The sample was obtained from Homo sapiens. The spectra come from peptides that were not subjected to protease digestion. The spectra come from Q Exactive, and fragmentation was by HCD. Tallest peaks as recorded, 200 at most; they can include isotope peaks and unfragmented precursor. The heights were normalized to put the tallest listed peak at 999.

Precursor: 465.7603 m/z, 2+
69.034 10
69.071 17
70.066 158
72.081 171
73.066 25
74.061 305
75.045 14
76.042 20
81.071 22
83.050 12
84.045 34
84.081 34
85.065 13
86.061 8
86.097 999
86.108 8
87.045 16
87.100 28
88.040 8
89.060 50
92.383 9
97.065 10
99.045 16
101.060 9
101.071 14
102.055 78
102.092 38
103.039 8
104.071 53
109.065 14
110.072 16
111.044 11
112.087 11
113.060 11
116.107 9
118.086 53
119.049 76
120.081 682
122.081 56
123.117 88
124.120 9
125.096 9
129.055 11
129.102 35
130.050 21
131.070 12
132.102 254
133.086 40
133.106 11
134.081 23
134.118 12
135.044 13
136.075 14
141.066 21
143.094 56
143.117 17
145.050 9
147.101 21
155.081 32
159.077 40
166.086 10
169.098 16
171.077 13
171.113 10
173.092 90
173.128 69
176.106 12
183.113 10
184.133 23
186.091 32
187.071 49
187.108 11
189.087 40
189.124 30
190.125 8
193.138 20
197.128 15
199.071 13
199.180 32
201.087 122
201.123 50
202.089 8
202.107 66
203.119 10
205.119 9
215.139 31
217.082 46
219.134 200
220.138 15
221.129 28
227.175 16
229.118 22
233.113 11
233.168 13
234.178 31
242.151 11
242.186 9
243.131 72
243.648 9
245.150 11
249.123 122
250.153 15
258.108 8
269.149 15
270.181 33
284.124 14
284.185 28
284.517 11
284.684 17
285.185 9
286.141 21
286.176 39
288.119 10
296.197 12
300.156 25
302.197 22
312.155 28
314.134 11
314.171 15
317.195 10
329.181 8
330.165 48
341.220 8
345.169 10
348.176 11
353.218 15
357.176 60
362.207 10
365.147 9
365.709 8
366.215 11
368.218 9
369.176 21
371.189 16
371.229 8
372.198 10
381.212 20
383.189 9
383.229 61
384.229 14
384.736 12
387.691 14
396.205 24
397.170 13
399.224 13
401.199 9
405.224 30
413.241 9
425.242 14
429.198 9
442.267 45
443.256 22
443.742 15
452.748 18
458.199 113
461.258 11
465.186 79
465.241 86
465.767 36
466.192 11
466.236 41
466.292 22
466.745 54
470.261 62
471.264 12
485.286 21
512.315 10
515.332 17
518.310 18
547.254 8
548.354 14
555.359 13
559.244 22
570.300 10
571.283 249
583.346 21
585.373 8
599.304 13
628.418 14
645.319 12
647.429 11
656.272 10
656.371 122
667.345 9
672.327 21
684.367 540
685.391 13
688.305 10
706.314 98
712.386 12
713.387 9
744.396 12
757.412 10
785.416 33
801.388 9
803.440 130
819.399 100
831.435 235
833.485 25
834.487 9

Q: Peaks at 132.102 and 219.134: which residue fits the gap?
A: Spacing 87.032 -> serine (S), residue mass 87.032.

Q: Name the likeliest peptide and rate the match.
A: AEVGIIESI (0.99)

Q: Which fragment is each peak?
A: {"132.102": "y1", "219.134": "y2", "348.176": "y3", "461.258": "y4", "201.087": "b2", "300.156": "b3", "357.176": "b4", "470.261": "b5", "583.346": "b6", "712.386": "b7", "201.123": "y2-H2O", "330.165": "y3-H2O", "173.092": "a2", "329.181": "a4", "442.267": "a5", "270.181": "internal-VGI", "286.141": "internal-EVG", "399.224": "internal-EVGI", "413.241": "internal-GIIE", "72.081": "Imm-V", "84.045": "Imm-E-H2O", "86.097": "Imm-L/I", "102.055": "Imm-E", "87.100": "Imm-L/I+i", "133.106": "y1+i", "202.089": "b2+i", "220.138": "y2+i", "471.264": "b5+i", "713.387": "b7+i"}

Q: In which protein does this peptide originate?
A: Structural maintenance of chromosomes protein 6 (SMC6, Q96SB8), residues 43 to 51.